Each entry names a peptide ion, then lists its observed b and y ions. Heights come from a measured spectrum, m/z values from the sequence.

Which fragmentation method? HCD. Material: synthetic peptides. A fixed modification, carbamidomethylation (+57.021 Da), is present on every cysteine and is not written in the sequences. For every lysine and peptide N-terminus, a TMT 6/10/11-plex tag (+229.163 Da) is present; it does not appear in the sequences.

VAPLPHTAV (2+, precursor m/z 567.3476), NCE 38
- 329.239/8.0 [b1]
- 400.276/26.0 [b2]
- 422.766/18.0 [b6^2]
- 427.230/2.0 [y4]
- 473.290/10.0 [b7^2]
- 497.328/9.0 [b3]
- 508.808/4.0 [b8^2]
- 524.283/4.0 [y5]
- 610.413/100.0 [b4]
- 707.465/3.0 [b5]
- 844.524/1.0 [b6]

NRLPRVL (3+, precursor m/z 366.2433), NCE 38
- 132.102/16.0 [y1]
- 231.170/8.0 [y2]
- 242.666/5.0 [y4^2]
- 250.661/66.0 [b2^2]
- 307.203/23.0 [b3^2]
- 344.213/29.0 [b1]
- 355.729/8.0 [b4^2]
- 387.271/13.0 [y3]
- 433.780/2.0 [b5^2]
- 484.324/100.0 [y4]
- 500.314/8.0 [b2]
- 597.408/17.0 [y5]
- 710.451/3.0 [b4]

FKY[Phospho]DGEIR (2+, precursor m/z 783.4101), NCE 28
- 175.119/38.0 [y1]
- 288.203/80.0 [y2]
- 377.239/5.0 [b1]
- 417.246/4.0 [y3]
- 474.267/100.0 [y4]
- 546.780/4.0 [b4^2]
- 589.294/2.0 [y5]
- 595.294/2.0 [y7^2]
- 639.812/3.0 [b6^2]
- 696.354/6.0 [b7^2]
- 832.324/2.0 [y6]
- 1092.553/36.0 [b4]
- 1189.582/2.0 [y7]
- 1278.617/17.0 [b6]
- 1391.701/8.0 [b7]

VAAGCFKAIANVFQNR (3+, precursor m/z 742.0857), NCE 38
- 175.119/56.0 [y1]
- 289.162/12.0 [y2]
- 329.239/87.0 [b1]
- 400.276/50.0 [b2]
- 417.220/14.0 [y3]
- 471.313/32.0 [b3]
- 528.334/16.0 [b4]
- 564.289/27.0 [y4]
- 596.849/65.0 [b7^2]
- 632.368/78.0 [b8^2]
- 663.357/14.0 [y5]
- 688.365/19.0 [b5]
- 688.910/57.0 [b9^2]
- 695.412/16.0 [y10^2]
- 724.428/45.0 [b10^2]
- 768.946/15.0 [y11^2]
- 777.400/23.0 [y6]
- 781.450/100.0 [b11^2]
- 830.984/47.0 [b12^2]
- 835.433/12.0 [b6]
- 848.437/47.0 [y7]
- 848.961/9.0 [y12^2]
- 877.472/21.0 [y13^2]
- 904.518/17.0 [b13^2]
- 912.991/28.0 [y14^2]
- 948.509/59.0 [y15^2]
- 961.521/23.0 [y8]
- 968.548/9.0 [b14^2]
- 1025.569/25.0 [b15^2]
- 1032.558/36.0 [y9]

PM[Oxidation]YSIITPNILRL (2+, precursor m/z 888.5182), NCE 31
- 288.203/18.5 [y2]
- 401.287/11.1 [y3]
- 474.258/33.3 [b2]
- 637.322/29.6 [b3]
- 724.354/29.6 [b4]
- 725.467/62.9 [y6]
- 822.971/74.1 [b12^2]
- 826.515/59.3 [y7]
- 837.438/40.7 [b5]
- 939.599/62.9 [y8]
- 950.522/59.3 [b6]
- 1051.570/100.0 [b7]
- 1139.715/62.9 [y10]
- 1262.665/22.2 [b9]
- 1302.778/29.6 [y11]
- 1375.749/11.1 [b10]

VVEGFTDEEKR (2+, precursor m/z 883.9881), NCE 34
- 175.119/32.0 [y1]
- 329.239/100.0 [b1]
- 428.307/45.0 [b2]
- 532.377/59.0 [y2]
- 557.350/50.0 [b3]
- 605.817/24.0 [y8^2]
- 614.371/15.0 [b4]
- 661.419/19.0 [y3]
- 670.338/3.0 [y9^2]
- 719.872/10.0 [y10^2]
- 761.440/14.0 [b5]
- 790.462/68.0 [y4]
- 796.932/15.0 [b10^2]
- 862.487/16.0 [b6]
- 905.489/9.0 [y5]
- 977.514/46.0 [b7]
- 1006.537/5.0 [y6]
- 1106.557/10.0 [b8]
- 1153.605/5.0 [y7]
- 1210.627/31.0 [y8]
- 1235.599/15.0 [b9]
- 1339.669/17.0 [y9]
- 1438.738/22.0 [y10]
- 1592.857/7.0 [b10]

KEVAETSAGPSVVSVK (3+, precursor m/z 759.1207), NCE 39
- 294.218/5.0 [b1^2]
- 358.739/27.0 [b2^2]
- 376.276/78.0 [y1]
- 408.273/19.0 [b3^2]
- 443.792/22.0 [b4^2]
- 475.344/30.0 [y2]
- 508.313/59.0 [b5^2]
- 536.832/11.0 [y9^2]
- 558.837/38.0 [b6^2]
- 562.376/100.0 [y3]
- 580.348/8.0 [y10^2]
- 587.428/9.0 [b1]
- 602.353/53.0 [b7^2]
- 637.871/29.0 [b8^2]
- 661.445/78.0 [y4]
- 666.382/63.0 [b9^2]
- 716.471/13.0 [b2]
- 758.425/24.0 [b11^2]
- 760.513/17.0 [y5]
- 815.539/10.0 [b3]
- 847.545/15.0 [y6]
- 886.576/14.0 [b4]
- 944.598/14.0 [y7]
- 1001.619/20.0 [y8]
- 1015.619/10.0 [b5]
- 1072.656/7.0 [y9]
- 1116.667/6.0 [b6]
- 1203.698/7.0 [b7]
- 1274.736/7.0 [b8]
- 1331.757/11.0 [b9]

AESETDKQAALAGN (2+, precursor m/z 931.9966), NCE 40
- 133.061/6.0 [y1]
- 190.082/7.0 [y2]
- 261.119/4.0 [y3]
- 301.207/26.0 [b1]
- 430.250/35.0 [b2]
- 517.282/15.0 [b3]
- 610.332/27.0 [b7^2]
- 646.325/22.0 [b4]
- 673.859/6.0 [y11^2]
- 674.361/79.0 [b8^2]
- 709.880/100.0 [b9^2]
- 745.399/84.0 [b10^2]
- 747.372/11.0 [b5]
- 801.941/30.0 [b11^2]
- 837.459/10.0 [b12^2]
- 862.399/69.0 [b6]
- 865.970/3.0 [b13^2]
- 1001.594/7.0 [y8]

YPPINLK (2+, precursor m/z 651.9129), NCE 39
- 376.276/35.0 [y1]
- 393.234/100.0 [b1]
- 407.273/20.0 [y5^2]
- 455.800/89.0 [y6^2]
- 489.360/20.0 [y2]
- 490.286/10.0 [b2]
- 603.403/43.0 [y3]
- 700.423/4.0 [b4]
- 716.487/13.0 [y4]
- 813.540/33.0 [y5]
- 910.592/86.0 [y6]
- 927.550/1.0 [b6]

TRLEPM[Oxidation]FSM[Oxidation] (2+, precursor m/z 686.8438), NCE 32
- 166.053/46.9 [y1]
- 253.085/59.2 [y2]
- 331.218/4.1 [b1]
- 365.226/47.9 [b4^2]
- 400.154/14.3 [y3]
- 413.753/22.4 [b5^2]
- 487.271/34.7 [b6^2]
- 560.805/33.7 [b7^2]
- 600.403/8.2 [b3]
- 604.321/51.0 [b8^2]
- 644.242/23.5 [y5]
- 729.446/100.0 [b4]
- 826.498/7.1 [b5]
- 973.534/15.3 [b6]
- 1120.602/7.1 [b7]
- 1207.634/5.1 [b8]

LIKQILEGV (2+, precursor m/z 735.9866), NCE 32
- 118.086/2.0 [y1]
- 175.108/2.0 [y2]
- 304.150/3.0 [y3]
- 343.254/23.0 [b1]
- 417.234/2.0 [y4]
- 456.338/11.0 [b2]
- 471.331/37.0 [b4^2]
- 527.873/78.0 [b5^2]
- 584.415/83.0 [b6^2]
- 648.936/100.0 [b7^2]
- 677.447/30.0 [b8^2]
- 813.596/2.0 [b3]
- 941.655/2.0 [b4]
- 1015.635/4.0 [y7]
- 1054.739/2.0 [b5]
- 1128.719/4.0 [y8]
- 1167.823/1.0 [b6]

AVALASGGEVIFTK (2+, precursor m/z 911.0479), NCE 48
- 301.207/100.0 [b1]
- 376.276/20.0 [y1]
- 400.276/77.0 [b2]
- 471.313/75.0 [b3]
- 477.323/14.0 [y2]
- 584.397/26.0 [b4]
- 624.392/10.0 [y3]
- 655.434/12.0 [b5]
- 737.476/3.0 [y4]
- 742.466/4.0 [b6]
- 799.488/2.0 [b7]
- 856.509/5.0 [b8]
- 985.552/7.0 [b9]
- 1084.620/2.0 [b10]

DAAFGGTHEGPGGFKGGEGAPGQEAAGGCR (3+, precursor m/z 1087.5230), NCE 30
- 175.119/6.0 [y1]
- 345.197/21.0 [b1]
- 416.234/9.0 [b2]
- 449.193/7.0 [y4]
- 487.271/16.0 [b3]
- 520.230/8.0 [y5]
- 558.270/9.0 [b9^2]
- 586.780/5.0 [b10^2]
- 591.267/18.0 [y6]
- 634.340/12.0 [b4]
- 691.361/6.0 [b5]
- 849.430/12.0 [b7]
- 865.926/9.0 [y16^2]
- 939.460/8.0 [y17^2]
- 944.491/27.0 [b15^2]
- 967.971/12.0 [y18^2]
- 986.489/16.0 [b8]
- 1001.513/8.0 [b17^2]
- 1002.442/47.0 [y10]
- 1045.008/29.0 [y20^2]
- 1073.519/100.0 [y21^2]
- 1094.545/13.0 [b19^2]
- 1115.532/42.0 [b9]
- 1130.063/53.0 [b20^2]
- 1138.040/15.0 [y22^2]
- 1172.553/10.0 [b10]
- 1206.569/16.0 [y23^2]
- 1271.130/7.0 [b23^2]
- 1285.604/8.0 [y25^2]
- 1314.115/23.0 [y26^2]
- 1316.565/6.0 [y14]
- 1335.651/17.0 [b24^2]
- 1373.586/18.0 [y15]
- 1387.649/24.0 [y27^2]
- 1458.686/13.0 [y29^2]